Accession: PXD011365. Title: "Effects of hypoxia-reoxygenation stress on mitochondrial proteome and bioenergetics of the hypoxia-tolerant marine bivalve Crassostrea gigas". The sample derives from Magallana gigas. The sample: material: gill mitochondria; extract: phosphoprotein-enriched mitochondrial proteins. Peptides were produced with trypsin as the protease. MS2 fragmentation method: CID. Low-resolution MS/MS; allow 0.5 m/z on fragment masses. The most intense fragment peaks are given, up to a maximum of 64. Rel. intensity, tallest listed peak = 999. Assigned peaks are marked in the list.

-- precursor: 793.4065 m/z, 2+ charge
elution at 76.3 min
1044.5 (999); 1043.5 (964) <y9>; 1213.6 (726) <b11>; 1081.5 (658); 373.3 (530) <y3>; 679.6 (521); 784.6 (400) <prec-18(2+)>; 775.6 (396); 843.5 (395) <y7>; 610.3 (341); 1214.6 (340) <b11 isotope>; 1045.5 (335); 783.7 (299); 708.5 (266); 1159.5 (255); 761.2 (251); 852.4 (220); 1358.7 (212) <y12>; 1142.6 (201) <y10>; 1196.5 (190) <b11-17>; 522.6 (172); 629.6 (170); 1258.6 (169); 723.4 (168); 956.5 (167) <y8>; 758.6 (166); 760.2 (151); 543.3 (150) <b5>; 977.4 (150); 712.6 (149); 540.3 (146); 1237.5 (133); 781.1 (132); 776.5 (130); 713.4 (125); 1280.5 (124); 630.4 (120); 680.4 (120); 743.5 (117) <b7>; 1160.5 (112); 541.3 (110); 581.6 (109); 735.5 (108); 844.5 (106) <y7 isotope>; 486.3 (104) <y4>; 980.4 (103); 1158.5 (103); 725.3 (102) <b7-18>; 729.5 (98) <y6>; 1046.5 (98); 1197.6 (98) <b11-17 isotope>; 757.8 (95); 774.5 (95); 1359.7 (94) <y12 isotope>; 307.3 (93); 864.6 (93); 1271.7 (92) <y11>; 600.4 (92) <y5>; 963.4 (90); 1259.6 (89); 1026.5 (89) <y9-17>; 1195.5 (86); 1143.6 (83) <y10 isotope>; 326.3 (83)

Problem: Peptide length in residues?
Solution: The peptide is 14 residues long.

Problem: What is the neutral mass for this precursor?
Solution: Computed: 1584.798 Da. Method: (m/z − 1.00728) × 2.

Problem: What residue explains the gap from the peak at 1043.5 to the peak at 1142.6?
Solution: Gap of 99.1 observed, consistent with residue mass 99.1 for valine (V).

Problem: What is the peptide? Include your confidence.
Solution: NLSEVSLNENLPEK, very high

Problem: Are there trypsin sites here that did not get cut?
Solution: Zero missed sites.